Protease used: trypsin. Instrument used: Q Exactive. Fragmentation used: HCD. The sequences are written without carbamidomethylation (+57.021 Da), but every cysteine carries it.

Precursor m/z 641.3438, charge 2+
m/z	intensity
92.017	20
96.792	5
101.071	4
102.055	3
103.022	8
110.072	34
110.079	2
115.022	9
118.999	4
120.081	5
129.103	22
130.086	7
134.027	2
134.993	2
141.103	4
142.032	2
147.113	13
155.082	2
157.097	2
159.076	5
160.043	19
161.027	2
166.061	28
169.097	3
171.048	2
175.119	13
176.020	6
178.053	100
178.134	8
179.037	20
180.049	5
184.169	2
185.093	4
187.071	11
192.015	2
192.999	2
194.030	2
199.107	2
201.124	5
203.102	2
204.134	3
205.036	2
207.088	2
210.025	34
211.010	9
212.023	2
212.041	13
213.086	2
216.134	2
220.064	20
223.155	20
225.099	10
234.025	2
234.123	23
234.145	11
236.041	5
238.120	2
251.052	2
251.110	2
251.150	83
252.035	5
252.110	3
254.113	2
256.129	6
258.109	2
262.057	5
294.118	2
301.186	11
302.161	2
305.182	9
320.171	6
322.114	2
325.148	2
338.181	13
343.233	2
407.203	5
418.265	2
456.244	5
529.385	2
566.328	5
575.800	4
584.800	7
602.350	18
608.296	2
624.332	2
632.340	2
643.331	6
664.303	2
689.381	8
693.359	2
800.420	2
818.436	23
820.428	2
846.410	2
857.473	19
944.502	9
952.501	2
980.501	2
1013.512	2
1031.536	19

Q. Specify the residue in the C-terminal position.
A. Lysine (K).

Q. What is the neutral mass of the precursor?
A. It is 1280.673 Da, since (m/z − 1.00728) × 2 gives that value.

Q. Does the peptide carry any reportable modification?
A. No, none.

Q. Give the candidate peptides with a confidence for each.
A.
- LHSSPASPSLASK (confident)

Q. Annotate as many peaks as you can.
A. Imm-H at 110.07 | y1-H2O at 129.10 | y1-NH3 at 130.09 | y1 at 147.11 | y2-H2O at 216.13 | a2 at 223.16 | y2 at 234.15 | int(SPA-H2O) at 238.12 | b2 at 251.15 | int(SPA) at 256.13 | y3 at 305.18 | b3-H2O at 320.17 | b3 at 338.18 | b4-H2O at 407.20 | y4 at 418.27 | int(PSLAS) at 456.24 | y12-H2O^2 at 575.80 | y12^2 at 584.80 | y6 at 602.35 | precursor-H2O^2 at 632.34 | y7 at 689.38 | b9-H2O at 846.41 | y9 at 857.47 | y10 at 944.50 | y11 at 1031.54

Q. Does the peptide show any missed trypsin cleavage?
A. None present.

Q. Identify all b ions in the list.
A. b2 and b3.

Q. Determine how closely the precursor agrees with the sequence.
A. Calc. m/z 641.3435, error +0.5 ppm.

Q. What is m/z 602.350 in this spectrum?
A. It is y6 at m/z 602.350: the last 6 residues (PSLASK), charge 1+.